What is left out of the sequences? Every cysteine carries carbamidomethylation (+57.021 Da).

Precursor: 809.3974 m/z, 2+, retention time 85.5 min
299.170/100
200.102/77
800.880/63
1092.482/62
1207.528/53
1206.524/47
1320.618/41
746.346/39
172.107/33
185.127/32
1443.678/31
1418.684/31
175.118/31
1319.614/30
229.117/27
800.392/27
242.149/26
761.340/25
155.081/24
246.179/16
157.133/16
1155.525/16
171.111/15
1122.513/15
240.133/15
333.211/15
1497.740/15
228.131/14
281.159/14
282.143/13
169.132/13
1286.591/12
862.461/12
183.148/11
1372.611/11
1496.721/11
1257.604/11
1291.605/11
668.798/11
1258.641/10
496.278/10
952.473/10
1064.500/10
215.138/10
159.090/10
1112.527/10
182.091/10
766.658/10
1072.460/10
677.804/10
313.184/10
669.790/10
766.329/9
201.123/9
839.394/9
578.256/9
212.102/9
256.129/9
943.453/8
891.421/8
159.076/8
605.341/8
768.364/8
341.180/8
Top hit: QAVINPDNTFYSVK plus a sodium ion in place of a proton (+21.982 Da), site not determined
Assignment confidence: 0.90
Neutral mass: 1616.780 Da
Peaks accounted for: y2 = 246.179; y3 = 333.211; y4 = 496.278; y9 = 1092.482; y10 = 1206.524; y11 = 1319.614; y12 = 1418.684; b2 = 200.102; b3 = 299.170; b10 = 1122.513; b12 = 1372.611; b2-18 = 182.091; b3-18 = 281.159; b3-17 = 282.143; b6-18 = 605.341; a2 = 172.107; precursor-18^2+ = 800.392; precursor-17^2+ = 800.880; int AV = 171.111; int NP = 212.102; int IN = 228.131; y10 isotope = 1207.528; y11 isotope = 1320.618

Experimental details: Enzymatic digestion was performed using trypsin. Peptides were fragmented with HCD and the spectra were recorded on Q Exactive.